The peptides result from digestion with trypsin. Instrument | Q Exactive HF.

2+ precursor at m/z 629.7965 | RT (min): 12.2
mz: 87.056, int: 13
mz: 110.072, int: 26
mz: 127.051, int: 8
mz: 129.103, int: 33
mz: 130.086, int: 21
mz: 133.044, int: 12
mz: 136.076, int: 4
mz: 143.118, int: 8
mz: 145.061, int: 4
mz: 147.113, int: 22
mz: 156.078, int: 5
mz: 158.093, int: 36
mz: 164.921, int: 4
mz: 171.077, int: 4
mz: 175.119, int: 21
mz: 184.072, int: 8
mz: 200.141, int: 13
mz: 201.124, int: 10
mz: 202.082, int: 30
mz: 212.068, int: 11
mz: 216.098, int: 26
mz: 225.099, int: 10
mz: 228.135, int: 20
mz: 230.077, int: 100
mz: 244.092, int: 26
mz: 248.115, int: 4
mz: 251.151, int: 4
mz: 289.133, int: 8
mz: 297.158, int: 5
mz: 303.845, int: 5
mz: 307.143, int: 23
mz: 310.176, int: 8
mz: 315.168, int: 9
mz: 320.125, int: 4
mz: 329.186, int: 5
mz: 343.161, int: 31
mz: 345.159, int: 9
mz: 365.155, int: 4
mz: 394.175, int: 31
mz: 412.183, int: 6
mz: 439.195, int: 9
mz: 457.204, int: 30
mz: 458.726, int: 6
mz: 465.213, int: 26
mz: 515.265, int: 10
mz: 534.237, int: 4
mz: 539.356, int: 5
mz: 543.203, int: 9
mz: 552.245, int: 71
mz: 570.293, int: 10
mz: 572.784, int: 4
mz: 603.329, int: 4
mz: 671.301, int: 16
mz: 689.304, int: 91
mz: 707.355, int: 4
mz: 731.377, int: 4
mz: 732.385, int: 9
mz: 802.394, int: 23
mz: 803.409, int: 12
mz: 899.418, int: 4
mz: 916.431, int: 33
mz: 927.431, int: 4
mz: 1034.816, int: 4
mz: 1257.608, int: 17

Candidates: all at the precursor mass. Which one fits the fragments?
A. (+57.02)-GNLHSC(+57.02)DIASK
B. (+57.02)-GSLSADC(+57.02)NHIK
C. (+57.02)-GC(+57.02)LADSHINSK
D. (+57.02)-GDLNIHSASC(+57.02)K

D ((+57.02)-GDLNIHSASC(+57.02)K).

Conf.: 90%
Assigned peaks: 147.11 y1, 307.14 y2, 394.18 y3, 465.21 y4, 552.25 y5, 689.30 y6, 345.16 y6 2+, 802.39 y7, 916.43 y8, 458.73 y8 2+, 515.27 y9 2+, 572.78 y10 2+, 230.08 b2, 343.16 b3, 457.20 b4, 570.29 b5, 707.36 b6, 129.10 y1-H2O, 130.09 y1-NH3, 289.13 y2-H2O, 534.24 y5-H2O, 671.30 y6-H2O, 899.42 y8-NH3, 212.07 b2-H2O, 439.20 b4-H2O, 87.06 a1, 202.08 a2, 315.17 a3, 200.14 internal LN-CO, 225.10 internal HS, 228.14 internal LN, 251.15 internal IH, 110.07 immonium H, 133.04 immonium C(cam)